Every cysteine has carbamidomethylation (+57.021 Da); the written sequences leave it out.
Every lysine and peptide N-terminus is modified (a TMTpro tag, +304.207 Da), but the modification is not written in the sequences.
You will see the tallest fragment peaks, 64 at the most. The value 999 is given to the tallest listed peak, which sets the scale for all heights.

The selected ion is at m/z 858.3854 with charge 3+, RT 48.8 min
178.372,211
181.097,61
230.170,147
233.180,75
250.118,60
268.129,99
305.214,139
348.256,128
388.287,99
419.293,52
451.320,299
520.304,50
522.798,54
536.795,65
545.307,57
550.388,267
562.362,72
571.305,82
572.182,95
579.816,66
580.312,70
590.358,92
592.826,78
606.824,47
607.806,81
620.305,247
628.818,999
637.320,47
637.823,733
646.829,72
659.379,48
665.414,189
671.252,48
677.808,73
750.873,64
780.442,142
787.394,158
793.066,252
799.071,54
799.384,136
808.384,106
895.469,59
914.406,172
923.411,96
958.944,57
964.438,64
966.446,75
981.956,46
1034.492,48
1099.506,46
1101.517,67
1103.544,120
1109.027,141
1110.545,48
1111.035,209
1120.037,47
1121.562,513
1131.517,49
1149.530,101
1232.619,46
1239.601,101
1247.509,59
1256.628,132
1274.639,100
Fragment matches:
whole tag 305.21
y1+ 451.32
b6-H3PO4++ 536.80
y2+ 550.39
a2+ 562.36
int(PEDDD) 572.18
b2+ 590.36
b3-H3PO4+ 659.38
y3+ 665.41
int(PEDDDV) 671.25
b8-H3PO4++ 677.81
y4+ 780.44
y5+ 895.47
y7-H2O+ 1103.54
y7+ 1121.56
Best candidate: RES[Phospho]RQES[Phospho]DPEDDDVK [confident, 99%]
PTMs: phosphorylation on S3 and phosphorylation on S7 | Formula: C86[13C]14H165N25[15N]4O45P2 | Theoretical neutral mass: 2572.1341 Da | Bonds covered: 7 of 14 | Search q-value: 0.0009 | Protein match: Pinin (Pnn, O35691) | Residues: 94-108 | Protein's organism: Mus musculus | Measured neutral mass: 2572.134 Da | Order not shown by the fragments: R1-E2, S3-D8, P9-E10

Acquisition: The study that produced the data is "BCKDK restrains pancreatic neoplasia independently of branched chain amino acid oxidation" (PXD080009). Sample: Mus musculus. Experimental condition: material: pancreas tissue; extract: phosphopeptide enrichment (Fe-NTA). Proteins were proteolysed with trypsin. MS instrument: Orbitrap Fusion Lumos | fragmentation: HCD.